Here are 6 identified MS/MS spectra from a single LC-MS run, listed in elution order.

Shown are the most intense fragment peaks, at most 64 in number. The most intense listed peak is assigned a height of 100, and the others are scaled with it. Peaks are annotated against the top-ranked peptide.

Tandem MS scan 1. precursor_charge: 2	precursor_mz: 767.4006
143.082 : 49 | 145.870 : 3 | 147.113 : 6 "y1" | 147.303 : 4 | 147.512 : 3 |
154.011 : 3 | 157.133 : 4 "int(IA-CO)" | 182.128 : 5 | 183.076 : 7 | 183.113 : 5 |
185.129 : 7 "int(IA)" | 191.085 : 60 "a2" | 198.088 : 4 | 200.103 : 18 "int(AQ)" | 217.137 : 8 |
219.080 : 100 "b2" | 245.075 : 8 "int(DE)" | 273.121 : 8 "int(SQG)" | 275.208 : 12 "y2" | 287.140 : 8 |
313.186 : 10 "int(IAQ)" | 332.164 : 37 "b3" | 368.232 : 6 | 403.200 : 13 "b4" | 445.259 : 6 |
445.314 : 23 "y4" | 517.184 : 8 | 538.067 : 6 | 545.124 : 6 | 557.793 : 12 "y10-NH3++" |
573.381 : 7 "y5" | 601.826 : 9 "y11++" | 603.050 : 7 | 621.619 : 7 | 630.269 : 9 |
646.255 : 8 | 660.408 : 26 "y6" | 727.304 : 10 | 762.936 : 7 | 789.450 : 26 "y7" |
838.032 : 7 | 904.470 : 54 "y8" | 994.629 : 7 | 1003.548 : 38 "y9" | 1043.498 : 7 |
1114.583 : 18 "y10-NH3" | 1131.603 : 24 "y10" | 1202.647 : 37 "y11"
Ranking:
#1 SMIAQVDESQGLKK (confidence 0.99)
Error: -0.1 ppm; Bond coverage: 11 of 13; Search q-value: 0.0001

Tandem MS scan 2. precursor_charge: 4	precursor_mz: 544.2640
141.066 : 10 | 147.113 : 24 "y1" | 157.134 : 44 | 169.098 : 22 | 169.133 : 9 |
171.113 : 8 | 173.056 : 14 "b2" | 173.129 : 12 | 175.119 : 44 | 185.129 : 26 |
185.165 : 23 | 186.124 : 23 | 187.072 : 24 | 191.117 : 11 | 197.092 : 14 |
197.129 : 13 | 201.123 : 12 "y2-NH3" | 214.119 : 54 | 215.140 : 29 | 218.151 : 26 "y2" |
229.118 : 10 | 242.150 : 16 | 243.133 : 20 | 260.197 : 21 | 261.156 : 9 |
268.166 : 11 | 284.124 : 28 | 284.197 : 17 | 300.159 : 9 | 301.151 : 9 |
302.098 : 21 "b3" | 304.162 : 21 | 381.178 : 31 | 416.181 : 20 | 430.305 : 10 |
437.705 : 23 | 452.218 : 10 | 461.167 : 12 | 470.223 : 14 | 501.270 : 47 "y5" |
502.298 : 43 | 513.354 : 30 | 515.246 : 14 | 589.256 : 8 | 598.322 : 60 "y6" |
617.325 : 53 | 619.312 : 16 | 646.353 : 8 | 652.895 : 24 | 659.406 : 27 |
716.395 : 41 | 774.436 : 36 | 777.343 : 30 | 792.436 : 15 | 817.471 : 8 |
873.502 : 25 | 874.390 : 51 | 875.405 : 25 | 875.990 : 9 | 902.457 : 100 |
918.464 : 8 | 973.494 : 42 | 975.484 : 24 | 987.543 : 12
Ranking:
#1 DGEADDHKGPVELVNPPADAK (confidence 0.90)
Error: -0.8 ppm; Bond coverage: 6 of 20; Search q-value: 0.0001

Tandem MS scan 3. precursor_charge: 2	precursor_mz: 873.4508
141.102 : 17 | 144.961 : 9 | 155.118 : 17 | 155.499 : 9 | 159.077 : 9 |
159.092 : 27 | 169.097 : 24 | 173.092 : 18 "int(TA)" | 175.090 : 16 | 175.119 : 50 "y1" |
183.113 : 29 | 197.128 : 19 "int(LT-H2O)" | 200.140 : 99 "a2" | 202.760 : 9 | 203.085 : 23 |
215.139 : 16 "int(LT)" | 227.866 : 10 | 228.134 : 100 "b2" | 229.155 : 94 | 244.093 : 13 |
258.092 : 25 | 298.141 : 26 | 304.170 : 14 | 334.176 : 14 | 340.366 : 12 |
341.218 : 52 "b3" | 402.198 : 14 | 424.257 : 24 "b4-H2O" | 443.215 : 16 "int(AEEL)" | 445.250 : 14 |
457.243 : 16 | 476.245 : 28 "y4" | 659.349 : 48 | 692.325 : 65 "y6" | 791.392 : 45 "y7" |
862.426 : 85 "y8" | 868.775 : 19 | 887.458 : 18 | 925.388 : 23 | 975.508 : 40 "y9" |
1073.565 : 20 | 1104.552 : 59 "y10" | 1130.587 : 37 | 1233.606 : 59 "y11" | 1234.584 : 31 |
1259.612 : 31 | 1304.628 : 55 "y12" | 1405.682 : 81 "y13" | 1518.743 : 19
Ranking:
#1 NLLTAEELAVSETAER (confidence 0.99)
Error: +1.6 ppm; Bond coverage: 11 of 15; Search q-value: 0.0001

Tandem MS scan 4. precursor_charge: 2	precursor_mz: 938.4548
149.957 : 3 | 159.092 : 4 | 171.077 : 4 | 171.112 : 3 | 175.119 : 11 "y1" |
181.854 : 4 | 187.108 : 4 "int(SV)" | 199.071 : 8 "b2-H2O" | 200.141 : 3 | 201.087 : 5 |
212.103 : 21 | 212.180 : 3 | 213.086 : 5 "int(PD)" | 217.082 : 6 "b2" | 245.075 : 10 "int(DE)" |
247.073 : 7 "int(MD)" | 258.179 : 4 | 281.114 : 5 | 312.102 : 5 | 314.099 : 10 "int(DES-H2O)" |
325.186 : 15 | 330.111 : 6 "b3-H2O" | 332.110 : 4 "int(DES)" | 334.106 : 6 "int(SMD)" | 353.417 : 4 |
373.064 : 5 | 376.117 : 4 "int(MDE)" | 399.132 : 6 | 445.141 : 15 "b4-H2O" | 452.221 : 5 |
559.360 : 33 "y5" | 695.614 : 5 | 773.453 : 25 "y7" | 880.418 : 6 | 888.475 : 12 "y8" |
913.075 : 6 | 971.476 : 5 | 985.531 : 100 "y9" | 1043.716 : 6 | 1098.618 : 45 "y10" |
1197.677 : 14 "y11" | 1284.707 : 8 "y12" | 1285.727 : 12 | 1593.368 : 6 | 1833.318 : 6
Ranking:
#1 ESMDESVLPDVDATVLR (confidence 0.99)
Error: +1.0 ppm; Bond coverage: 9 of 16; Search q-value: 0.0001

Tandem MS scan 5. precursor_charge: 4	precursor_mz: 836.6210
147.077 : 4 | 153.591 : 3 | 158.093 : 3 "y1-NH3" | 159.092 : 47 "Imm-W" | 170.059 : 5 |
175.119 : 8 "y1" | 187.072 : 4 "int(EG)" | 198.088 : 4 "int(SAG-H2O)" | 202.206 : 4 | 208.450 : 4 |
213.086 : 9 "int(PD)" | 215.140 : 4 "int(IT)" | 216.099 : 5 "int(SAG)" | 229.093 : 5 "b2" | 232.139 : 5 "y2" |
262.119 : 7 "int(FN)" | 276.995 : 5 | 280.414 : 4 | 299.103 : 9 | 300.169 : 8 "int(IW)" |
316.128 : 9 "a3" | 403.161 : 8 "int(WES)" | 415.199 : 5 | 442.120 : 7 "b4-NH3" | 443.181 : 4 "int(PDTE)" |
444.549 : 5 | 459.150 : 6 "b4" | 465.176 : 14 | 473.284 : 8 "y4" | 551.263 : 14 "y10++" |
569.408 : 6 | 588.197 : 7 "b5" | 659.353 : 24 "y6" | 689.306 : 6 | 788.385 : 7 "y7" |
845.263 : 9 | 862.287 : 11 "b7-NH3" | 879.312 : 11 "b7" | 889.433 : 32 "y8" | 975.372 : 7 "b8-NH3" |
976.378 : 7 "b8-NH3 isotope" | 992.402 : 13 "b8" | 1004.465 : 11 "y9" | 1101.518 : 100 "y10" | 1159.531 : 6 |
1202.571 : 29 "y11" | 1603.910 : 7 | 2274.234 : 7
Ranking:
#1 NNDDEQYIWESSAGGTFNITPDTEGEQLGR (confidence 0.90)
Error: +0.0 ppm; Bond coverage: 14 of 29; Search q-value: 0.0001

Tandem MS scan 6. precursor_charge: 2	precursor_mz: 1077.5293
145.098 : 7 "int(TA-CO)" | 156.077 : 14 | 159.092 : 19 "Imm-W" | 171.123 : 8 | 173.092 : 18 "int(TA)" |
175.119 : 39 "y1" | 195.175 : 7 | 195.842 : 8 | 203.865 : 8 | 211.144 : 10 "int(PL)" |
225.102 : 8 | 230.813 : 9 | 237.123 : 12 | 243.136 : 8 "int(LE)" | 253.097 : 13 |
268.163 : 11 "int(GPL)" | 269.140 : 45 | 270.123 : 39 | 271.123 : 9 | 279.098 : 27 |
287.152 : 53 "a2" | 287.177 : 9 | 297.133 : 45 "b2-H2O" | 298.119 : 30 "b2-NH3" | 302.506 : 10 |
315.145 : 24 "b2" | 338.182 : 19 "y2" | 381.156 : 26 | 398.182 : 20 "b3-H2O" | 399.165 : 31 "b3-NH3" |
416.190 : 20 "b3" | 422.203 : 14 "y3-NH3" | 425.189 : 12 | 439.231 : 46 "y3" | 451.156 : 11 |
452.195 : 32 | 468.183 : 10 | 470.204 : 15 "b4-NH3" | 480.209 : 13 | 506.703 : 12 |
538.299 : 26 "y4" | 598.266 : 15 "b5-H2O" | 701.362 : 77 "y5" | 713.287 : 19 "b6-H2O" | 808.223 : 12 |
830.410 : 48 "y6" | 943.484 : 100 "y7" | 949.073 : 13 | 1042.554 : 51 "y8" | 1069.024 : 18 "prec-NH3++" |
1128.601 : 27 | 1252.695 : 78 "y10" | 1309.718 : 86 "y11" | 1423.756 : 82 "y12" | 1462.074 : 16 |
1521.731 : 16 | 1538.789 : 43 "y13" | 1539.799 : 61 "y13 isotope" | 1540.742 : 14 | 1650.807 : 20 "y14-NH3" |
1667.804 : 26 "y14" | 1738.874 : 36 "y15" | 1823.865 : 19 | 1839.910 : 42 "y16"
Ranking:
#1 QWTAEDNGPLVLEYVTYR (confidence 0.99)
Error: +0.5 ppm; Bond coverage: 15 of 17; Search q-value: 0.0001

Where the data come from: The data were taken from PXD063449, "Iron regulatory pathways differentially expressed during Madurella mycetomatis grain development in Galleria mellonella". The origin of the sample is Madurella mycetomatis. Digestion: trypsin. Instrument = Q Exactive; fragmentation = HCD.